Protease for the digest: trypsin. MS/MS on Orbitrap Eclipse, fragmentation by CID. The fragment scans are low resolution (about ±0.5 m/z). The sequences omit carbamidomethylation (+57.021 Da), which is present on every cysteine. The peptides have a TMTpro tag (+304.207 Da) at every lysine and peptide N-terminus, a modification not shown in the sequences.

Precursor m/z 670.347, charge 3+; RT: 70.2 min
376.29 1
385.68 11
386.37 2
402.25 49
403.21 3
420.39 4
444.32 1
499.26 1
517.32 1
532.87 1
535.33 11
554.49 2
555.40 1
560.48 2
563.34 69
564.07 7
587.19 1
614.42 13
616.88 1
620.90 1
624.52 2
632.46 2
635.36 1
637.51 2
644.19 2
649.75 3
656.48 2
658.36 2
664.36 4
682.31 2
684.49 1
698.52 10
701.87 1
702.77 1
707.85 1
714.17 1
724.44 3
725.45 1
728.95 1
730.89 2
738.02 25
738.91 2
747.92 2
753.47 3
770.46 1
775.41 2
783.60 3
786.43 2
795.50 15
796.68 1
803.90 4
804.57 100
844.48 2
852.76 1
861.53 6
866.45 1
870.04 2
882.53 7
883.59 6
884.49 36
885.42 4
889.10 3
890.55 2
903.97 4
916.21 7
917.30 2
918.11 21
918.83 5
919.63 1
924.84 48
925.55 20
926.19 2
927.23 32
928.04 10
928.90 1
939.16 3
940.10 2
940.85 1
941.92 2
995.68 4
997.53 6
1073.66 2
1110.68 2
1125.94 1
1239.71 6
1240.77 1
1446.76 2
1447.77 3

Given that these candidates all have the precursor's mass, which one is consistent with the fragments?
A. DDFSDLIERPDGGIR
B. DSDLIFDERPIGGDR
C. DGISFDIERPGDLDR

A, which is DDFSDLIERPDGGIR.

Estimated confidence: 99%
Identified fragments:
mz,ion
402.25,y4
614.42,y6
385.68,y7++
563.34,y10++
420.39,b1
535.33,b2
884.49,b5
997.53,b6
1110.68,b7
1239.71,b8
698.52,b9++
804.57,b11++
861.53,b13++
918.11,b14++
753.47,y7-NH3
882.53,y8-NH3
738.02,y13++ or b10-H2O++
795.50,y14++ or b11-H2O++
403.21,y4 M+1
885.42,b5 M+1